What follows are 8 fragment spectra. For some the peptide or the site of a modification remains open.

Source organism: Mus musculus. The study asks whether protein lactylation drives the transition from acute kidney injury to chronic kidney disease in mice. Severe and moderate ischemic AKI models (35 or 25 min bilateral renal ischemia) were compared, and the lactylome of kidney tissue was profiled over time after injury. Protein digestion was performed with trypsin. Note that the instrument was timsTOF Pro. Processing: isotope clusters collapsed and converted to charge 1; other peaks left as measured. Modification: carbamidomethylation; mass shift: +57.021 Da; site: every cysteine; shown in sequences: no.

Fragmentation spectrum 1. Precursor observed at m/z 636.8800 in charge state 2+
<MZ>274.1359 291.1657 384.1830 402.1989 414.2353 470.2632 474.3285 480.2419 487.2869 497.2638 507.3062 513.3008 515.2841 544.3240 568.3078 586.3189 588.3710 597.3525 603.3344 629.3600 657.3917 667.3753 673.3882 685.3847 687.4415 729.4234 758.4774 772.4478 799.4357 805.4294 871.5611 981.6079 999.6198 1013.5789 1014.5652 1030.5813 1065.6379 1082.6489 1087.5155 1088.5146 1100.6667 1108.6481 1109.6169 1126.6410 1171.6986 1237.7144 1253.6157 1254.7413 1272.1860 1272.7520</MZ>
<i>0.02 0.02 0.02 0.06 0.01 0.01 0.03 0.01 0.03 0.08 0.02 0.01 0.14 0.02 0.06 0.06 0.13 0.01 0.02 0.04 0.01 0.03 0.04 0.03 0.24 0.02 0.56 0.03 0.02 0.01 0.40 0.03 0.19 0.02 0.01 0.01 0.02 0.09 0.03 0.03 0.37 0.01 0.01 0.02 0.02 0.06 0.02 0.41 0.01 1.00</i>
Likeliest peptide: TATQLAVNK[hydroxyisobutyryl]IK
Estimated probability: 0.90
Monoisotopic mass: 1271.7449 Da
Precursor mass error: +0.4 ppm
Intensity explained: 78%
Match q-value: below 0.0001
Protein match: T-complex protein 1 subunit eta (Cct7, P80313)
Protein positions: 127-137
Explained peaks: 474.33 y3+, 588.37 y4+, 687.44 y5+, 758.48 y6+, 871.56 y7+, 999.62 y8+, 1100.67 y9+, 1171.70 y10+, 274.14 b3+, 402.20 b4+, 515.28 b5+, 586.32 b6+, 685.38 b7+, 799.44 b8+, 1126.64 b10+, 1082.65 y9-H2O+, 384.18 b4-H2O+, 568.31 b6-H2O+, 667.38 b7-H2O+, 1108.65 b10-H2O+, 1109.62 b10-NH3+, 487.29 a5+, 657.39 a7+, 1272.75 parent+, 414.24 int ATQL

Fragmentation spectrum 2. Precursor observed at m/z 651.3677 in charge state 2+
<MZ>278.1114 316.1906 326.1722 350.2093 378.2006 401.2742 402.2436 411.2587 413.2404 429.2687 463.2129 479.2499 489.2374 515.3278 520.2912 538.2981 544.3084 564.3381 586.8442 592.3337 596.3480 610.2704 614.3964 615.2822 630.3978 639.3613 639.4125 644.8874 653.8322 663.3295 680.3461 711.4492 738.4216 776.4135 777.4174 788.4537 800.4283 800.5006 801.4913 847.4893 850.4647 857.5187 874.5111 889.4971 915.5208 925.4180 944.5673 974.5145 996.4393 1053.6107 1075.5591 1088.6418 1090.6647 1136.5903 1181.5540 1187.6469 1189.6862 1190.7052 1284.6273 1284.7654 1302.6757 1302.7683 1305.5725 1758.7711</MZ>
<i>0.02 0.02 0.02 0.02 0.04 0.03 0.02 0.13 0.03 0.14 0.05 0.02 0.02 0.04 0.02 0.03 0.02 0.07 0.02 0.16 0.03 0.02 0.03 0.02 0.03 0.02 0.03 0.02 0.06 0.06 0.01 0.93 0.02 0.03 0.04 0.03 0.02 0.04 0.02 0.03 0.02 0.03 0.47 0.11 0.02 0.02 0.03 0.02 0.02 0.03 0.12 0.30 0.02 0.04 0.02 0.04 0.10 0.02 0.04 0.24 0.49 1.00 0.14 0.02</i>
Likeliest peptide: LLGELLK[Lactyl]DNSK
Estimated probability: 0.35
Also possible: LLGELLKDNSK[Lactyl] (confidence 0.05)
Same sequence; the site is what is uncertain.
Explained peaks (top candidate): 463.21 y4+, 663.33 y5+, 776.41 y6+, 889.50 y7+, 1075.56 y9+, 413.24 b4+, 639.41 b6+, 411.26 b7-H2O++

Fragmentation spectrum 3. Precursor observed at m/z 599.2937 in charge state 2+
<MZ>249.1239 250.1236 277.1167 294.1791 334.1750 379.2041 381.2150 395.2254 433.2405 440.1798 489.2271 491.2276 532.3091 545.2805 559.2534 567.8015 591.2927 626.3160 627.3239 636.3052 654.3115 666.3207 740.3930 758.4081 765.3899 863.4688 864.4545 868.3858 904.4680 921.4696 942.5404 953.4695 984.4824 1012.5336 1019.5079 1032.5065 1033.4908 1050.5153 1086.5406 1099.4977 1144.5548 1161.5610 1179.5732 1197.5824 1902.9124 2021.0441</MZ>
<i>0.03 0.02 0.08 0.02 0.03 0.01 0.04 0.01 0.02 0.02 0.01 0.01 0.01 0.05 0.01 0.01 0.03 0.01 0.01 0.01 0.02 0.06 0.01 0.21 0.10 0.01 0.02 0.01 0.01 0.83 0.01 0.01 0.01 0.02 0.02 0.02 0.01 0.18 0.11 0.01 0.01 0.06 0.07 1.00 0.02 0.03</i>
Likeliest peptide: FEYK[hydroxyisobutyryl]YSFK
Estimated probability: 0.90
Monoisotopic mass: 1196.5754 Da
Precursor mass error: -2.1 ppm
Intensity explained: 75%
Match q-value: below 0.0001
Protein match: Protein ERGIC-53 (Lman1, Q9D0F3)
Protein positions: 54-61
Explained peaks: 294.18 y2+, 381.22 y3+, 758.41 y5+, 921.47 y6+, 1050.52 y7+, 277.12 b2+, 440.18 b3+, 654.31 b4+, 740.39 y5-H2O+, 1032.51 y7-H2O+, 1033.49 y7-NH3+, 636.31 b4-H2O+, 249.12 a2+, 626.32 a4+, 1197.58 parent+

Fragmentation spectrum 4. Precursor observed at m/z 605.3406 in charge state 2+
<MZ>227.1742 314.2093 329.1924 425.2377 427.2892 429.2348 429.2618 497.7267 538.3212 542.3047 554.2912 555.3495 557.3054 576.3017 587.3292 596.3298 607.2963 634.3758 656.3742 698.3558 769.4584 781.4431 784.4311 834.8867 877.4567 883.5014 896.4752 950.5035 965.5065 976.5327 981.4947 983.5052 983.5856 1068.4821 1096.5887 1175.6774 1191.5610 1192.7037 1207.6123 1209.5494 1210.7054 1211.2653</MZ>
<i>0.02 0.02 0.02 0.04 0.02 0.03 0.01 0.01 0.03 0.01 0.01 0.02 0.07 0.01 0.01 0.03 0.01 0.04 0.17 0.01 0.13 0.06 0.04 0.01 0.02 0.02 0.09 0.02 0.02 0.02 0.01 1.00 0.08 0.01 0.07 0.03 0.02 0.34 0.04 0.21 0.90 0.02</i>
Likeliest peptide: IISDFK[hydroxyisobutyryl]SVSK
Estimated probability: 0.90
Monoisotopic mass: 1208.6653 Da
Precursor mass error: +1.2 ppm
Intensity explained: 38%
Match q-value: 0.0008
Explained peaks: 634.38 y5+, 781.44 y6+, 896.48 y7+, 983.51 y8+, 1096.59 y9+, 227.17 b2+, 314.21 b3+, 429.23 b4+, 576.30 b5+, 877.46 b7+, 976.53 b8+, 965.51 y8-H2O+, 596.33 parent-H2O++

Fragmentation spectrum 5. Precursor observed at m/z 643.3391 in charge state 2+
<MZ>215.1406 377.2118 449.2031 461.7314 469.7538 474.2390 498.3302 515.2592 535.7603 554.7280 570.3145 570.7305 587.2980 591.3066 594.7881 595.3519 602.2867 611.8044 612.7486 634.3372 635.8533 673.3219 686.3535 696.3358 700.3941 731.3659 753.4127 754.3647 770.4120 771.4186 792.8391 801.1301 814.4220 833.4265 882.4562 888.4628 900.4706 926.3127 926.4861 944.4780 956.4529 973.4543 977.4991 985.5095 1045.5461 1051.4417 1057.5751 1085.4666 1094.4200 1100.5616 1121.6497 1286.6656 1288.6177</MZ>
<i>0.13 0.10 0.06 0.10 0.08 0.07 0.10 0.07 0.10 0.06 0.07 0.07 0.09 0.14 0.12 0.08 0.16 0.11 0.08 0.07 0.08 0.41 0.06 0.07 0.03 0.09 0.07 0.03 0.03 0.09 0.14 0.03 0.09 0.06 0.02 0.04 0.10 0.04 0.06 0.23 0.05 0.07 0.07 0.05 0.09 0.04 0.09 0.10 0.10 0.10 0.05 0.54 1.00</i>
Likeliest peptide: IDLGK[hydroxyisobutyryl]ASEPNR
Estimated probability: 0.85
Monoisotopic mass: 1284.6674 Da
Precursor mass error: -2.9 ppm
Intensity explained: 26%
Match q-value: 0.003
Protein match: Vacuolar protein sorting-associated protein 18 homolog (Vps18, Q8R307)
Protein positions: 79-89
Explained peaks: 515.26 y4+, 602.29 y5+, 673.32 y6+, 944.48 y8+, 1057.58 y9+, 771.42 b7+, 900.47 b8+, 926.49 y8-H2O+, 595.35 b5-H2O+, 753.41 b7-H2O+, 377.21 b7-H2O++, 882.46 b8-H2O+, 634.34 parent-H2O++

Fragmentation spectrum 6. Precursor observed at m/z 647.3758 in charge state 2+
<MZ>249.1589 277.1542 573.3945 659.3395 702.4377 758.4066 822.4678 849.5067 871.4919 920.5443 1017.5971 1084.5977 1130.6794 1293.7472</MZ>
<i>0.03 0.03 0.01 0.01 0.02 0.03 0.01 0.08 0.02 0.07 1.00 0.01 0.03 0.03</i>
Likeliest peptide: YLPAFEK[hydroxyisobutyryl]VLK
Estimated probability: 0.85
Monoisotopic mass: 1292.7380 Da
Precursor mass error: -0.8 ppm
Intensity explained: 97%
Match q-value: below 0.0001
Explained peaks: 573.39 y4+, 702.44 y5+, 849.51 y6+, 920.54 y7+, 1017.60 y8+, 1130.68 y9+, 277.15 b2+, 249.16 a2+, 1293.75 parent+, 659.34 int PAFEK[hydroxyisobutyryl], 758.41 int PAFEK[hydroxyisobutyryl]V

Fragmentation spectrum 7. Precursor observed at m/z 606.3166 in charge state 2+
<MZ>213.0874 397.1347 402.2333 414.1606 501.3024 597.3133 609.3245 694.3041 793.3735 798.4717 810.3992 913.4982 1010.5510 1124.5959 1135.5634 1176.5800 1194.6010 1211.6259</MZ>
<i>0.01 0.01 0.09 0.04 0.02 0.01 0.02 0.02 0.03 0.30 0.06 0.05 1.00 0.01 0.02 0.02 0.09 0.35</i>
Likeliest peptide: SNPDPK[Lactyl]VPASK
Estimated probability: 0.85
Monoisotopic mass: 1210.6194 Da
Precursor mass error: -0.6 ppm
Intensity explained: 94%
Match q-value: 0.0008
Protein match: Medium-chain specific acyl-CoA dehydrogenase, mitochondrial (Acadm, P45952)
Protein positions: 207-217
Explained peaks: 402.23 y4+, 501.30 y5+, 798.47 y7+, 913.50 y8+, 1010.55 y9+, 1124.60 y10+, 414.16 b4+, 810.40 b7+, 397.13 b4-NH3+, 694.30 b6-NH3+, 793.37 b7-NH3+, 597.31 parent-H2O++, 1211.63 parent+, 213.09 int PD, 609.32 int PDPK[Lactyl]V

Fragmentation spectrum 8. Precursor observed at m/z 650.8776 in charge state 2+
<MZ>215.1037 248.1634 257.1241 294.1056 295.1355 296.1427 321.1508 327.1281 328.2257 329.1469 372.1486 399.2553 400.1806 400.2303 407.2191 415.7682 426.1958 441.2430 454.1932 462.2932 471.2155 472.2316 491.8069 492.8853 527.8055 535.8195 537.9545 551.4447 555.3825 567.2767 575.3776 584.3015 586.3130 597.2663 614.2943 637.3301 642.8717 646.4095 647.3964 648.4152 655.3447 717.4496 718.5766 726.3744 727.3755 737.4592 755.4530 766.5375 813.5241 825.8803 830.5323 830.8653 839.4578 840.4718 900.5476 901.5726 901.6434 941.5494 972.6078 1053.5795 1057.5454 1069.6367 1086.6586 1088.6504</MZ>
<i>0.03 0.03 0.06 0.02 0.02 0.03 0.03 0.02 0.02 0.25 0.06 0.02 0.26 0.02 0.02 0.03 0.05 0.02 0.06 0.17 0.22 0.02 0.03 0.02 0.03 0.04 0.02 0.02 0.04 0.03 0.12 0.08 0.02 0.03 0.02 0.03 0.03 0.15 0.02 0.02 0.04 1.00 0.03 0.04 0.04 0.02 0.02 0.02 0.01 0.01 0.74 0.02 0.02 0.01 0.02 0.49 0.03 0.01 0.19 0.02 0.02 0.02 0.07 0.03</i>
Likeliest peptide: DVNAAIAAIK[hydroxyisobutyryl]TK
Estimated probability: 0.90
Monoisotopic mass: 1299.7398 Da
Precursor mass error: +0.6 ppm
Intensity explained: 81%
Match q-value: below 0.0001
Protein match: Tubulin alpha-4A chain (Tuba4a, P68368)
Protein positions: 327-338
Explained peaks: 248.16 y2+, 462.29 y3+, 575.38 y4+, 646.41 y5+, 717.45 y6+, 830.53 y7+, 415.77 y7++, 901.57 y8+, 972.61 y9+, 1086.66 y10+, 215.10 b2+, 329.15 b3+, 400.18 b4+, 471.22 b5+, 584.30 b6+, 655.34 b7+, 726.37 b8+, 839.46 b9+, 1053.58 b10+, 813.52 y7-NH3+, 1069.64 y10-NH3+, 454.19 b5-NH3+, 567.28 b6-NH3+, 637.33 b7-H2O+, 257.12 int NAA